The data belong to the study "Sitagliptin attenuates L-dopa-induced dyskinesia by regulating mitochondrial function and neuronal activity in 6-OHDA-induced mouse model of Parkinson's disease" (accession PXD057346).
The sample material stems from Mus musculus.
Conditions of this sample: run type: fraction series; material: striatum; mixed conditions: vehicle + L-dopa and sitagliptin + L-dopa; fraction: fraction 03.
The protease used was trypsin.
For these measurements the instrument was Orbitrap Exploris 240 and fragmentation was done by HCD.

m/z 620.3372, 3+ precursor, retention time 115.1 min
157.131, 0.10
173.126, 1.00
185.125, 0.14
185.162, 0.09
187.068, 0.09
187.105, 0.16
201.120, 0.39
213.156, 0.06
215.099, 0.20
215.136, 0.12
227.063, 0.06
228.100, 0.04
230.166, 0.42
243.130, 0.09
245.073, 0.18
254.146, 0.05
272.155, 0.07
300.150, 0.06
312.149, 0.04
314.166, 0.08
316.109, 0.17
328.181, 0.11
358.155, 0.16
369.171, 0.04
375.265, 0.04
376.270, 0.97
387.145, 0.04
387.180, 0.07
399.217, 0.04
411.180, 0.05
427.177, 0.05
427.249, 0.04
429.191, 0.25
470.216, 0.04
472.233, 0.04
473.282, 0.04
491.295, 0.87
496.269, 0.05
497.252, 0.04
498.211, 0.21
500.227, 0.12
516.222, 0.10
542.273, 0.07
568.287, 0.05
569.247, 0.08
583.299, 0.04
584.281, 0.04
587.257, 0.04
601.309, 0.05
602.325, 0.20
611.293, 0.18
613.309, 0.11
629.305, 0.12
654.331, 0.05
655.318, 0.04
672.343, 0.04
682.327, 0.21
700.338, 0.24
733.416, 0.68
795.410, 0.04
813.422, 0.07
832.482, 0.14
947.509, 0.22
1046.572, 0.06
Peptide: SLADELALVDVLEDK[+229.1629]
Confidence: firm, 99%
Other possibilities: nothing close
Modifications: a TMT 6/10/11-plex tag on K15
Theoretical neutral mass: 1858.0138 Da
Backbone bonds with an ion: 12 of 14
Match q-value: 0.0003
Protein match: L-lactate dehydrogenase B chain (Ldhb, P16125)
Protein's organism: Mus musculus
Residues whose order the peaks leave open: S1-L2, L12-E13
Assignments:
376.270 y_1
491.295 y_2
733.416 y_4
832.482 y_5
947.509 y_6
1046.572 y_7
201.120 b_2
272.155 b_3
387.180 b_4
516.222 b_5
629.305 b_6
700.338 b_7
813.422 b_8
473.282 y_2-H2O
602.325 y_3-H2O
254.146 b_3-H2O
369.171 b_4-H2O
498.211 b_5-H2O
611.293 b_6-H2O
682.327 b_7-H2O
795.410 b_8-H2O
173.126 a_2
601.309 a_6
672.343 a_7
157.131 internal-LA-CO
185.125 internal-LA
185.162 internal-LV-CO
187.068 internal-AD
187.105 internal-VD-CO
213.156 internal-LV
215.099 internal-VD
215.136 internal-EL-CO
227.063 internal-DE-H2O
243.130 internal-EL
245.073 internal-DE
300.150 internal-LAD
314.166 internal-ELA
316.109 internal-ADE
328.181 internal-LVD
358.155 internal-DEL
399.217 internal-ALVD
427.249 internal-ELAL
429.191 internal-LADE
230.166 cleaved tag